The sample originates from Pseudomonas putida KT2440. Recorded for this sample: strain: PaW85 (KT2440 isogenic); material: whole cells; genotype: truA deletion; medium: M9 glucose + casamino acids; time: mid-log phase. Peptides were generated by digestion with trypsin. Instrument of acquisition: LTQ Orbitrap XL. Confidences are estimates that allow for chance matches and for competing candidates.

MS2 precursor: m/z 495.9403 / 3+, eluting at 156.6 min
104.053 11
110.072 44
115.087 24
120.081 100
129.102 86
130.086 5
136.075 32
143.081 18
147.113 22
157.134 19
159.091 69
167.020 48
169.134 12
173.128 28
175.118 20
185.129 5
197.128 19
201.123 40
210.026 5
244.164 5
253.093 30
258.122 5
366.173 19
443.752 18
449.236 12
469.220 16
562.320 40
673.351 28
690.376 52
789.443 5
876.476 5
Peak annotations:
  147.113 y1 +K
  449.236 y4 +NTS
  562.320 y5 +I
  690.376 y6 +Q
  789.443 y7 +V
  443.752 y8^2 +P
  143.081 b2 +AA
  129.102 y1-H2O
  130.086 y1-NH3
  673.351 y6-NH3
  115.087 a2
  159.091 immonium W
Putative IDs:
* AAWALSPVQINTSK (prob. 0.99)
Mods: none
Formula: C67H108N18O20
Monoisotopic mass: 1484.7987 Da
Backbone bonds with an ion: 7 of 13
Protein match: Acyl-homoserine lactone acylase QuiP (quiP, Q88NU6)
Location: 285-298
Neutral mass: 1484.799 Da
Order not shown by the fragments: W3-S6, N11-S13